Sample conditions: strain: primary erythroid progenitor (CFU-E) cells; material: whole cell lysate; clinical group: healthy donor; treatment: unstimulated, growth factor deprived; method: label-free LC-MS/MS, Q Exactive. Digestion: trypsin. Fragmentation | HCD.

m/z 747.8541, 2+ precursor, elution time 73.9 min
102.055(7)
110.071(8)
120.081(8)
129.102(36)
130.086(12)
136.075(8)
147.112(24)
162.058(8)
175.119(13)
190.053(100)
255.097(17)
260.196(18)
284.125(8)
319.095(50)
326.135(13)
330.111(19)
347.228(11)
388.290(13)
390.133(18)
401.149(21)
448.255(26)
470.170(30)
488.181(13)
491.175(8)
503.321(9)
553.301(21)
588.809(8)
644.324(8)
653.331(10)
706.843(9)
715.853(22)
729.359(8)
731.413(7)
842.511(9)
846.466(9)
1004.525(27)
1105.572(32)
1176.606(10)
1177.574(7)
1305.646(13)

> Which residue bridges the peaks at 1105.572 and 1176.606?
Here the gap is 71.034, a match for alanine (A) with its residue mass of 71.037.

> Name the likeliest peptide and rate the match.
- (ac)-M(ox)EATGTDEVDKLK, confident, 99%

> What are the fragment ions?
y1 147.112
y2 260.196
y3 388.290
y4 503.321
y7 846.466
y9 1004.525
y10 1105.572
y11 1176.606
y11^2 588.809
y12 1305.646
y12^2 653.331
b1 190.053
b2 319.095
b3 390.133
b4 491.175
y1-H2O 129.102
y1-NH3 130.086
y12-H2O^2 644.324
b2-CH4SO 255.097
b3-CH4SO 326.135
a1 162.058
prec-CH4SO^2 715.853
imm E 102.055

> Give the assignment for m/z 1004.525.
You are looking at y9 at m/z 1004.525, which corresponds to the last 9 residues (GTDEVDKLK), charge 1+.